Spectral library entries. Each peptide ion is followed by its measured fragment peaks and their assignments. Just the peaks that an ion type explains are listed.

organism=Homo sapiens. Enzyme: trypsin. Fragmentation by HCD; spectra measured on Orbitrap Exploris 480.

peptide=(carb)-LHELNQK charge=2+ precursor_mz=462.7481
	768.399 (8) <y6>
	650.329 (7) <b5>
	631.342 (41) <y5>
	614.315 (12) <y5-NH3>
	613.319 (9) <y5-H2O>
	536.277 (9) <b4>
	502.297 (13) <y4>
	423.194 (26) <b3>
	389.216 (12) <y3>
	384.700 (6) <y6 2+>
	380.192 (17) <internal-HEL>
	294.155 (24) <b2>
	275.171 (10) <y2>
	266.162 (6) <a2>
	258.144 (42) <y2-NH3>
	257.161 (10) <y2-H2O>
	147.112 (58) <y1>
	130.086 (39) <y1-NH3>
	129.102 (100) <a1>
Posterior probability: 85%

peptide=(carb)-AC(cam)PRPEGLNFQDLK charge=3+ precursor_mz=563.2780
	1160.590 (12) <y10>
	934.494 (5) <y8>
	924.430 (9) <b8>
	896.442 (4) <a8>
	811.351 (9) <b7>
	794.323 (8) <b7-NH3>
	764.397 (33) <y6>
	747.364 (4) <y6-NH3>
	707.377 (5) <y12 2+>
	650.350 (20) <y5>
	537.275 (7) <internal-PRPEG>
	503.280 (9) <y4>
	486.252 (6) <y4-NH3>
	480.254 (8) <internal-PRPE>
	391.160 (10) <internal-FQD>
	375.224 (16) <y3>
	275.080 (22) <b2>
	260.196 (49) <y2>
	247.086 (6) <a2>
	242.184 (7) <y2-H2O>
	147.112 (43) <y1>
	133.043 (100) <immonium C(cam)>
	130.086 (19) <y1-NH3>
	129.102 (36) <y1-H2O>
	120.080 (31) <immonium F>
Posterior probability: 85%

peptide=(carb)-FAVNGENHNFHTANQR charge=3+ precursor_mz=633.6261
	1124.527 (7) <y9>
	987.473 (24) <y8>
	970.444 (4) <y8-NH3>
	912.400 (5) <b8>
	873.432 (22) <y7>
	769.849 (4) <y13 2+>
	726.363 (29) <y6>
	589.304 (30) <y5>
	488.256 (14) <y4>
	417.220 (9) <y3>
	361.186 (6) <b3>
	262.118 (68) <b2>
	244.093 (13) <internal-EN>
	226.082 (12) <internal-EN-H2O>
	216.097 (21) <internal-EN-CO>
	214.117 (4) <internal-VN>
	191.081 (100) <b1>
	175.119 (22) <y1>
	171.112 (6) <internal-AV>
	163.086 (75) <a1>
	143.117 (16) <internal-AV-CO>
	120.081 (86) <immonium F>
Posterior probability: 90%